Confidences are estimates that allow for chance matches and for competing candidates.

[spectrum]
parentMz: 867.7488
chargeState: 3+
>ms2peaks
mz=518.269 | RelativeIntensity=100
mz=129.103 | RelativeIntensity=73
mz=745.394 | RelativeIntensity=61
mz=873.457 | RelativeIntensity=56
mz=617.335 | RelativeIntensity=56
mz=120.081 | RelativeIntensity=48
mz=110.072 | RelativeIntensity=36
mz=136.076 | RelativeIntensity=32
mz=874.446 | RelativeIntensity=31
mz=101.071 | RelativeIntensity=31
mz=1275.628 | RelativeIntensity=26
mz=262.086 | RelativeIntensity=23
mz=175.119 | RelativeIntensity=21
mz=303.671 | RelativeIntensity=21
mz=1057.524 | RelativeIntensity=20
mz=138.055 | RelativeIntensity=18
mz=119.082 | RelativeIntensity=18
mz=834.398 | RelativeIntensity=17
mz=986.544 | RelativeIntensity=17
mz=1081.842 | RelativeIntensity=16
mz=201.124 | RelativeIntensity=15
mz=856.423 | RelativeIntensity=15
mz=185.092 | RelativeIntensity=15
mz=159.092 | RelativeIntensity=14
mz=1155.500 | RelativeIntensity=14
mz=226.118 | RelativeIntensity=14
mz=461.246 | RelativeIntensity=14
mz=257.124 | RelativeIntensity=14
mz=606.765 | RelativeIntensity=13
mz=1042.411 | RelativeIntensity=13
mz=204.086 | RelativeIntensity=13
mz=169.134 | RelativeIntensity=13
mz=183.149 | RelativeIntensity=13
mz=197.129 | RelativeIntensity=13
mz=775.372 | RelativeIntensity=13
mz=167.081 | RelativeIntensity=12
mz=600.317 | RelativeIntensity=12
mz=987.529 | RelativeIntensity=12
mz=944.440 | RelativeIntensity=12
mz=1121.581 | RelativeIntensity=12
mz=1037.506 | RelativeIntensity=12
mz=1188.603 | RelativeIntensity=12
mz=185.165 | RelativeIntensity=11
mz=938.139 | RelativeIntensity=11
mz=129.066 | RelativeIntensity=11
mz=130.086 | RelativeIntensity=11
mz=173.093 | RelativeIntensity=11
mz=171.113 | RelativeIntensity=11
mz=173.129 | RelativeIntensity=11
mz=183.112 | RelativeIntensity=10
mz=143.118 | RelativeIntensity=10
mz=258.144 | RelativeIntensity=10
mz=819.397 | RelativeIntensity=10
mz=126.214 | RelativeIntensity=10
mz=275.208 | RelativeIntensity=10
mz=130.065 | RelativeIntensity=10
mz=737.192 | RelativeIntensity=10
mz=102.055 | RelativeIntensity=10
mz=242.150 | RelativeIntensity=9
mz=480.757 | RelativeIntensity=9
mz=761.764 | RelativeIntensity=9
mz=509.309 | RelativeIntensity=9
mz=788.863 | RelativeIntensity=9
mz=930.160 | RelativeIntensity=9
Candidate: none found
Measured neutral mass: 2600.225 Da

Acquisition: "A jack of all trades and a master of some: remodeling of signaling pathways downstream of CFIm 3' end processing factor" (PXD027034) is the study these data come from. Biological source: Homo sapiens. Experimental condition: material: cultured cells (cell line). Instrument of acquisition: Q Exactive HF.